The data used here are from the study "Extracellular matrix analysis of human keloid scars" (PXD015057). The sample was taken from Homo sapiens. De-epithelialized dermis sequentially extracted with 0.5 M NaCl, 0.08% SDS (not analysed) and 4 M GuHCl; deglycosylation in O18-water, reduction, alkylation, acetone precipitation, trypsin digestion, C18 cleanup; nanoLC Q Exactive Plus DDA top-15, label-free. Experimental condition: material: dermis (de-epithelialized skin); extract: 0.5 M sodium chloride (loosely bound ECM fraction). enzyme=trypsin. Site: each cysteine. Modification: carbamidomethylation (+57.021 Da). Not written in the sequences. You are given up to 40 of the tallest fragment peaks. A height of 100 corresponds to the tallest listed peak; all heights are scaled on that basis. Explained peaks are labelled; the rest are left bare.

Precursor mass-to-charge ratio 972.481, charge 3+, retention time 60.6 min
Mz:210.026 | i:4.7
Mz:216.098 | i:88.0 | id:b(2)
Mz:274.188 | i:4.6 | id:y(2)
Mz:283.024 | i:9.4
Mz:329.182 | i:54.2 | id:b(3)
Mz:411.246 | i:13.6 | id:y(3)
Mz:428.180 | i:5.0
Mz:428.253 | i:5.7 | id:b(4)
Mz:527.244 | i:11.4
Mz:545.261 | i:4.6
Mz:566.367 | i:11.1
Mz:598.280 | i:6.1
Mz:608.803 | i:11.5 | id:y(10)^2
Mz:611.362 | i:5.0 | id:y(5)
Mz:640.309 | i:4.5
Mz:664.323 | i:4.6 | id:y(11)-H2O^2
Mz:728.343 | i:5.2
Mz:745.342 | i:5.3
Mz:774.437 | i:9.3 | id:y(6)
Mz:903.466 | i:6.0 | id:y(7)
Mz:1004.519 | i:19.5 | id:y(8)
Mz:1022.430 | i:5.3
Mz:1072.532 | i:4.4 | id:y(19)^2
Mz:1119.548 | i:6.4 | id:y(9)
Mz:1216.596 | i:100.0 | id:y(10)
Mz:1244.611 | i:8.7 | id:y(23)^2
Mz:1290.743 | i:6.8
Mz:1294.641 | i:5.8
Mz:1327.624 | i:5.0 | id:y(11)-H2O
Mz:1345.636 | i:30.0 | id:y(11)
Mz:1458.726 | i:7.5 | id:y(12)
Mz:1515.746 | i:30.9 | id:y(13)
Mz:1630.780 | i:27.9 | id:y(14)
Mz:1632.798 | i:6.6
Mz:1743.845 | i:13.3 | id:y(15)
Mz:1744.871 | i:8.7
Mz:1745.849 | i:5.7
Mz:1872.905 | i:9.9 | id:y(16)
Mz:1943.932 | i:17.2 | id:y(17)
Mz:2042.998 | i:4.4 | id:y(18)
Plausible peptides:
1. SQLVSGEATVAELDGLEPDTEYTVHVR (confident, 99%)
Matched intensity: 82% | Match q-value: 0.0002 | Protein: Collagen alpha-1(VII) chain (COL7A1, Q02388) | Position in protein: 728-754 | Residues the ladder does not order: S1-Q2, S5-A8, T23-V24, V26-R27